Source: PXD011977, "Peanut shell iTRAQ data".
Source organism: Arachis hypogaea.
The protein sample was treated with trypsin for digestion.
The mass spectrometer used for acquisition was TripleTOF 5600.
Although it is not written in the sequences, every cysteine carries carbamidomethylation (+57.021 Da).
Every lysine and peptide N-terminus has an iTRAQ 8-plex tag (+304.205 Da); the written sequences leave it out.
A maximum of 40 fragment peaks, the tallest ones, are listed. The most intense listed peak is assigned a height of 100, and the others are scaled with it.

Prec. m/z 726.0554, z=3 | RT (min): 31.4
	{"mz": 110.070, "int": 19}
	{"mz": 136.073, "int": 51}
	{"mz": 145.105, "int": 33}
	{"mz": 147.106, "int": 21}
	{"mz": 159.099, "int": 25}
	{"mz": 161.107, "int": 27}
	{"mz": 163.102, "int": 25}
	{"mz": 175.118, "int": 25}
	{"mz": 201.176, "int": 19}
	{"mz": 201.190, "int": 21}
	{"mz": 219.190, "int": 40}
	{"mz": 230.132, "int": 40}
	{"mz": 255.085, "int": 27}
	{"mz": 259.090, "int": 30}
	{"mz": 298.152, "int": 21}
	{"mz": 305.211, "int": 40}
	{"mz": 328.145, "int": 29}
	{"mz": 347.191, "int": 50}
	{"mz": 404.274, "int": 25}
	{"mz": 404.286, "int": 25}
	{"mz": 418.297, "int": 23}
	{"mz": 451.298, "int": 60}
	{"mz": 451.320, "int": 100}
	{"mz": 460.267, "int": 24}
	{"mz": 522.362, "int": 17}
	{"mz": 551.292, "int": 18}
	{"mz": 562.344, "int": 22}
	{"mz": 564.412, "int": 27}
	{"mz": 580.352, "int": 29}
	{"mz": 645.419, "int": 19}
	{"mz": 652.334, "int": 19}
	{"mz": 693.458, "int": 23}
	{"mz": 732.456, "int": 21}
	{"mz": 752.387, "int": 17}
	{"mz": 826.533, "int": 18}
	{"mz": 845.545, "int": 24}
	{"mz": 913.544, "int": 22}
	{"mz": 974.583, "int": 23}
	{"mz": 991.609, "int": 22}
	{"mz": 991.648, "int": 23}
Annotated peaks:
* 136.073 = Imm-Y
* 404.286 = b1
* 451.320 = y1
* 562.344 = y2-H2O
* 580.352 = y2
* 645.419 = b3
* 693.458 = y3
* 732.456 = b4
* 845.545 = b5
* 913.544 = y5
* 974.583 = b6
Suggested sequence: VQLSLEECGYLEK (99%)
Precursor mass error: -12.1 ppm; Matched intensity: 31%; Organism: Arachis hypogaea; Order not shown by the fragments: Q2-L3, E7-C8, G9-Y10